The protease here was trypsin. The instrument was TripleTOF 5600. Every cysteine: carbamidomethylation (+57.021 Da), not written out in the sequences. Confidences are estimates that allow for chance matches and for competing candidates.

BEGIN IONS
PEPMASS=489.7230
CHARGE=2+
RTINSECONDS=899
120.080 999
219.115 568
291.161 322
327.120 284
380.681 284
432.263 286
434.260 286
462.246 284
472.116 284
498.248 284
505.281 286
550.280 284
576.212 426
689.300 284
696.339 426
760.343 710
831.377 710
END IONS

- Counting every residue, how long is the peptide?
  A total of 9 residues.

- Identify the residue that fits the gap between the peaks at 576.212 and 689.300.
  The gap equals 113.088 and corresponds to leucine or isoleucine (L/I), which has a residue mass of 113.084.

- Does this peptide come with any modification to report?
  Yes, the peptide bears oxidation on M5.

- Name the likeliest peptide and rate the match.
  FAALM[+15.9949]GHSE (prob. 99%)

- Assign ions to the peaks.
  * 576.212 = y5
* 689.300 = y6
* 760.343 = y7
* 219.115 = b2
* 550.280 = b5
* 831.377 = b8
* 696.339 = y7-CH4SO
* 120.080 = Imm-F